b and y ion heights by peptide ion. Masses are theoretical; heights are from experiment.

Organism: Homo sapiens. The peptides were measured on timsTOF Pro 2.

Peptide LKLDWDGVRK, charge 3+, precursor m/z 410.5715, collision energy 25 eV
402.282,325 "y3"
438.222,549 "y7 2+"
459.304,799 "y4"
574.331,999 "y5"
875.437,325 "y7"
988.521,250 "y8"

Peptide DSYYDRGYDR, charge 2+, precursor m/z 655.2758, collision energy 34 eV
453.209,184 "y3"
510.231,323 "y4"
529.193,999 "b4"
666.332,200 "y5"
1020.406,323 "b8"
1135.433,707 "b9"

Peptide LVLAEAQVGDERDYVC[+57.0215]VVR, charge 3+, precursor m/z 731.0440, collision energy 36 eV
326.244,459 "b3"
533.286,999 "y4"
533.777,797 "y8 2+"
598.298,742 "y9 2+"
684.322,419 "y11 2+"
725.419,500 "b7"
797.886,594 "y13 2+"
824.488,837 "b8"
933.444,972 "y16 2+"
989.986,162 "y17 2+"

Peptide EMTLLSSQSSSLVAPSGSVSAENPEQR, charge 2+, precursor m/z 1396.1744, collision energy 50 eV
643.316,411 "y5"
1151.525,353 "b11"
1357.634,705 "y13"
1428.671,323 "y14"
1527.740,999 "y15"
1618.799,323 "b16"